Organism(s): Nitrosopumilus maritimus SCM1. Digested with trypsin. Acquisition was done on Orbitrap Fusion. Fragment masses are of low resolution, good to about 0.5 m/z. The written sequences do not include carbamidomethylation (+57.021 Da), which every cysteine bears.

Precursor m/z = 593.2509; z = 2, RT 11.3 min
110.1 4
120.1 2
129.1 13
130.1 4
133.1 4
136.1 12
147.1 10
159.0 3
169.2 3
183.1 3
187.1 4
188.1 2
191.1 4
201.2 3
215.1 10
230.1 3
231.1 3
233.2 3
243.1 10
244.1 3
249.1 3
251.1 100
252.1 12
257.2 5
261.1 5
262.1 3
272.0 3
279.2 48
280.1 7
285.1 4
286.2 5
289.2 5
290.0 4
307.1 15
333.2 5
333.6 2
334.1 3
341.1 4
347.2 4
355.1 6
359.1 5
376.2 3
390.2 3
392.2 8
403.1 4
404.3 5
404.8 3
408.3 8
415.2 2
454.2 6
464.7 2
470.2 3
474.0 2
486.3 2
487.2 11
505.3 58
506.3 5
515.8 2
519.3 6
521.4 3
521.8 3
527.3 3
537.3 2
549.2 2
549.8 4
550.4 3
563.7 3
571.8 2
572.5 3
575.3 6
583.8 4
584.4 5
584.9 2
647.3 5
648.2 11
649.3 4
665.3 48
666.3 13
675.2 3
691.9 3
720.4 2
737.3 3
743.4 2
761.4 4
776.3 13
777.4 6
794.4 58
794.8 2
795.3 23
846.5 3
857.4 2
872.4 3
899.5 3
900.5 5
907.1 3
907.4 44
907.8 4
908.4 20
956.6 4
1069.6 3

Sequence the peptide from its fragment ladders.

For the precursor at m/z 593.2509 in charge state 2+, the neutral mass is 1184.487 Da.

The y series is read from the C-terminus and starts from water plus a proton (19.018):
y1 147.1: +128.1 = K/Q
y2 307.1: +160.0 = C(+57.02)
y3 408.3: +101.2 = T
y4 505.3: +97.0 = P
y5 665.3: +160.0 = C(+57.02)
y6 794.4: +129.1 = E
y7 907.4: +113.0 = L/I
Gap from the last y ion to MH+: 278.1 = a gap (could be D + Y, or F + M, or M + M(+15.99), in either order)

b series, reading in from the N-terminus, initial value a proton (1.007):
b2 279.2: +278.2 = a gap (could be D + Y, or F + M, or M + M(+15.99), in either order)
b3 392.2: +113.0 = L/I

Sequence with mass gaps: {278.2}LECPTC(K/Q). Any L could be I.

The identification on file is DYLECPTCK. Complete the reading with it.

DY weighs 278.090, for the gap of 278.2.
Its calculated mass is 1184.484 Da, and the precursor gives 1184.487.

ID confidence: confident, 99%
Marked peaks: 129.1 -> y1-H2O, 136.1 -> Y immonium, 147.1 -> y1, 251.1 -> a2, 261.1 -> b2-H2O, 279.2 -> b2, 289.2 -> y2-H2O, 307.1 -> y2, 390.2 -> y3-H2O, 392.2 -> b3, 408.3 -> y3, 487.2 -> y4-H2O, 505.3 -> y4, 506.3 -> y4 isotope, 647.3 -> y5-H2O, 648.2 -> y5-NH3, 649.3 -> y5-NH3 isotope, 665.3 -> y5, 666.3 -> y5 isotope, 776.3 -> y6-H2O, 794.4 -> y6, 907.4 -> y7